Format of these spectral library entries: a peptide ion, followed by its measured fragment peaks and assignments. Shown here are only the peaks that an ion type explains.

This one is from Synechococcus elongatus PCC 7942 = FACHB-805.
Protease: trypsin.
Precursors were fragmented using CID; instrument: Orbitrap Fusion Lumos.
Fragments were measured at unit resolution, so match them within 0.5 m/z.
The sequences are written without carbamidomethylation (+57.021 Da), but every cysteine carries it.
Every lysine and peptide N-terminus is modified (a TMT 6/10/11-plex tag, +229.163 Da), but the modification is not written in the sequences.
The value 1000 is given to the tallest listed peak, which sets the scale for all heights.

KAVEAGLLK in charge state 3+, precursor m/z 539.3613
<pre>
376.34, 449 [y1]
377.34, 99 [y1 M+1]
379.56, 165 [b3++]
430.52, 61 [y6++]
443.94, 695 [b4++]
489.44, 324 [y2]
490.45, 102 [y2 M+1]
507.96, 787 [b6++]
533.62, 94 [precursor-H2O+++]
564.33, 350 [b7++]
602.62, 108 [y3]
621.16, 266 [b8++]
659.57, 271 [y4]
660.63, 90 [y4 M+1]
730.77, 1000 [y5]
859.61, 121 [y6]
</pre>
Certainty: 0.99

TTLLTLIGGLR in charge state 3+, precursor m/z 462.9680
<pre>
258.32, 47 [y5++]
288.31, 35 [y2]
345.27, 216 [y3]
365.36, 32 [y7++]
402.31, 985 [y4]
403.29, 197 [y4 M+1]
436.85, 419 [b6++]
493.49, 1000 [b7++]
515.39, 439 [y5]
516.35, 113 [y5 M+1]
522.00, 462 [b8++]
628.39, 46 [y6]
729.46, 31 [y7]
741.49, 165 [b5-H2O]
759.62, 76 [b5]
872.63, 130 [b6]
873.66, 51 [b6 M+1]
</pre>
Certainty: 0.99